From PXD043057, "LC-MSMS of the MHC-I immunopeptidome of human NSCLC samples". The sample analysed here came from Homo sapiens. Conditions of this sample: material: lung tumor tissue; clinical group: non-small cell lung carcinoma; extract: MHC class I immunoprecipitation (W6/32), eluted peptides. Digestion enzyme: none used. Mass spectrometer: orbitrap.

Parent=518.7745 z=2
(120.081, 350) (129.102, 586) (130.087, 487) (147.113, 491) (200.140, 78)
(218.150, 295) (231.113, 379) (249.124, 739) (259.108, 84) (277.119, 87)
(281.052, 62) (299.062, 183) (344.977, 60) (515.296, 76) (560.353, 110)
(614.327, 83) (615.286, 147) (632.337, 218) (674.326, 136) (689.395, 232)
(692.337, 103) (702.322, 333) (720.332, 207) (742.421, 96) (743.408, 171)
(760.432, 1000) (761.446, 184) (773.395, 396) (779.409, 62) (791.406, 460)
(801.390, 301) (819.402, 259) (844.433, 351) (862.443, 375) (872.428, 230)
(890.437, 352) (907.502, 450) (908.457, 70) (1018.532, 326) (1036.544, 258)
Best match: EFAERSVAK (confidence 99%)
Formula: C45H73N13O15
Theoretical neutral mass: 1035.5349 Da
Bonds covered: 7 of 8
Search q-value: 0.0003
Precursor neutral mass: 1035.534 Da
Order not fixed by the main ion series: R5-S6
Marked peaks: {"y1": 147.113, "y2": 218.150, "y5": 560.353, "y6": 689.395, "y7": 760.432, "y8": 907.502, "b2": 277.119, "b6": 720.332, "b7": 819.402, "b8": 890.437, "y1-H2O": 129.102, "y1-NH3": 130.087, "y2-H2O": 200.140, "y7-H2O": 742.421, "y7-NH3": 743.408, "b2-H2O": 259.108, "b5-H2O": 615.286, "b6-H2O": 702.322, "b7-H2O": 801.390, "b8-H2O": 872.428, "a2": 249.124, "a6": 692.337, "a7": 791.406, "a8": 862.443, "precursor": 1036.544, "F immonium": 120.081}